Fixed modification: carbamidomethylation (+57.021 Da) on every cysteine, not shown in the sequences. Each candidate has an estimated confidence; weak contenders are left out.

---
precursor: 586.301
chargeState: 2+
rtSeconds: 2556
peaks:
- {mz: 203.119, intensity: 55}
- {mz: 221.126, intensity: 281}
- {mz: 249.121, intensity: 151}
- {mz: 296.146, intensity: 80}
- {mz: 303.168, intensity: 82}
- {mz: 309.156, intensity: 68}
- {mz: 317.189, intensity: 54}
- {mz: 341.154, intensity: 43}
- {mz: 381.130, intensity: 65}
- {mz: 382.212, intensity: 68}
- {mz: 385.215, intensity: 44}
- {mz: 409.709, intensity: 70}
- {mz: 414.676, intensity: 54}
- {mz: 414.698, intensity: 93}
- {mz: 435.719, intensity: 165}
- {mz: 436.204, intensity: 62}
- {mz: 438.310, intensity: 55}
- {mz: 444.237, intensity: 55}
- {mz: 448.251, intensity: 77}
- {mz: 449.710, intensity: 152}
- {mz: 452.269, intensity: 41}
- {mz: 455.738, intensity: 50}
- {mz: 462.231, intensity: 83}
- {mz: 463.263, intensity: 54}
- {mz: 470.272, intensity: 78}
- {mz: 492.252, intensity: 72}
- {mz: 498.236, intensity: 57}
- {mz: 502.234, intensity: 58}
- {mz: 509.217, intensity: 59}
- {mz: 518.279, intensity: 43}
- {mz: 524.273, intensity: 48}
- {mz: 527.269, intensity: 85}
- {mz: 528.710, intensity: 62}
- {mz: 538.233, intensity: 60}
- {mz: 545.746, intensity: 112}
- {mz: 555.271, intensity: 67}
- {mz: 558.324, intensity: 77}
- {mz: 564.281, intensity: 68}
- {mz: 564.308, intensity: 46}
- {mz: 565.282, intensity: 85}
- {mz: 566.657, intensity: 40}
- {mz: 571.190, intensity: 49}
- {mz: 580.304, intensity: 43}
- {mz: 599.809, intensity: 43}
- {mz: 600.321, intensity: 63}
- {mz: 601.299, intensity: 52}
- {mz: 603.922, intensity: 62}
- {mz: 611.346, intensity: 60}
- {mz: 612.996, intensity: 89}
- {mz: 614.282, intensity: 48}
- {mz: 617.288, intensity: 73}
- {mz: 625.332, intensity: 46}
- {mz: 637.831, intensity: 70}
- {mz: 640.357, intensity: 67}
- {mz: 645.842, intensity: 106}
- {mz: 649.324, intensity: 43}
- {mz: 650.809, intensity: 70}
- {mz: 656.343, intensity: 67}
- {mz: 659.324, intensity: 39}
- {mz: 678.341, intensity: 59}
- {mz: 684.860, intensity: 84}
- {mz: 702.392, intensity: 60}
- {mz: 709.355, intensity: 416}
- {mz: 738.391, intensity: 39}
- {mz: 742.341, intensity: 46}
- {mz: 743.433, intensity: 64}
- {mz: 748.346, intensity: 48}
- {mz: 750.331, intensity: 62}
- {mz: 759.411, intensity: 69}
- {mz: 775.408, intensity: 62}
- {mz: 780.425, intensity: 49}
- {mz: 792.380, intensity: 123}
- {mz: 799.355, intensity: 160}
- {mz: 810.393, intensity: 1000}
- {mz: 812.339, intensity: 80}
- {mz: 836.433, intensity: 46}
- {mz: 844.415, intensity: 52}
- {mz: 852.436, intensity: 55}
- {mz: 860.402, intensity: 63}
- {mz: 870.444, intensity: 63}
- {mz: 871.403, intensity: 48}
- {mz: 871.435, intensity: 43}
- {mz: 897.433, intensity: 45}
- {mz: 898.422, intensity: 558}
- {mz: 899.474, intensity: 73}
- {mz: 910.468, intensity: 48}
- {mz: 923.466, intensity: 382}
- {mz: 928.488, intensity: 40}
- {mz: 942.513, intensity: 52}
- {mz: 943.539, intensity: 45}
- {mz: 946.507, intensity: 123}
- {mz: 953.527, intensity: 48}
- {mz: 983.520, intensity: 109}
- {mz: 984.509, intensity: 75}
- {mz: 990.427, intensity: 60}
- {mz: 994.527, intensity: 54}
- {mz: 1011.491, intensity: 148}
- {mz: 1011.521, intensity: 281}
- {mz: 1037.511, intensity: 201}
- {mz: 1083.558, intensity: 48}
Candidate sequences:
* TFLTEQGVIAA with a sodium ion in place of a proton (+21.982 Da) (unlocalised)	0.90
Species: Caulobacter vibrioides; Precursor neutral mass: 1170.587 Da
Annotation: a2 at 221.13 | b2 at 249.12 | b4 at 463.26 | y6 at 558.32 | b5 at 614.28 | y7 at 709.36 | b6 at 742.34 | y8-H2O at 792.38 | b7 at 799.36 | y8 at 810.39 | b8 at 898.42 | y9 at 923.47 | a9 at 983.52 | b9 at 1011.52

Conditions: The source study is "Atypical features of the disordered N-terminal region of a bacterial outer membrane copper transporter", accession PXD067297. The biological material was derived from Caulobacter vibrioides NA1000. Experimental condition: strain: NA1000; medium: PYE. Enzyme used for proteolysis: trypsin. Measured on timsTOF Pro.